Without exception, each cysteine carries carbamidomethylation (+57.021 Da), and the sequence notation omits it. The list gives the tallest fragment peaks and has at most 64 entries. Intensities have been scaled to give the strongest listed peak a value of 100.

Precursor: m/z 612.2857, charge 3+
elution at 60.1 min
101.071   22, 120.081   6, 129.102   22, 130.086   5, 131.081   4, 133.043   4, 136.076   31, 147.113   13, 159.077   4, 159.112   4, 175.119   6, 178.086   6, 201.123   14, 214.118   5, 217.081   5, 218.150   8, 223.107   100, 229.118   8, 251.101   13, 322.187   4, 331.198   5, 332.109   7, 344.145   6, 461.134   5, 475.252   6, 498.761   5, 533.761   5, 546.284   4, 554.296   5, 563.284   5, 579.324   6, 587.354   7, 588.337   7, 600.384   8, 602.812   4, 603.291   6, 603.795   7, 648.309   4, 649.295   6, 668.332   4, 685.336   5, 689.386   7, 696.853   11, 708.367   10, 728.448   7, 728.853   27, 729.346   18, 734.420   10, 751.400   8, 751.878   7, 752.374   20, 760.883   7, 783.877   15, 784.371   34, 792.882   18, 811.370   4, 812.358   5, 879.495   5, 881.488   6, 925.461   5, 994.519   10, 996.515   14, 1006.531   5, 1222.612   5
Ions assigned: 147.113 (y1+) | 218.150 (y2+) | 475.252 (y4+) | 588.337 (y5+) | 751.400 (y6+) | 879.495 (y7+) | 994.519 (y8+) | 685.336 (y11++) | 728.853 (y12++) | 792.882 (y13++) | 251.101 (b2+) | 129.102 (y1-H2O+) | 130.086 (y1-NH3+) | 201.123 (y2-NH3+) | 602.812 (y10-H2O++) | 696.853 (y12-CH4SO++) | 760.883 (y13-CH4SO++) | 783.877 (y13-H2O++) | 784.371 (y13-NH3++) | 223.107 (a2+) | 229.118 (int(DI)) | 344.145 (int(DID)) | 101.071 (imm. Q) | 136.076 (imm. Y)
Rank 1: SYQSM(ox)DIDKYIEQAK (fairly confident)
Elemental formula: C79H123N19O29S
Calculated monoisotopic mass: 1833.8455 Da
Error: -5.6 ppm
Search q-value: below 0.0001
Observed mass: 1833.835 Da

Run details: Peptides were generated by digestion with trypsin. The peptide ions were fragmented by HCD; the mass spectrometer was Orbitrap Exploris 480.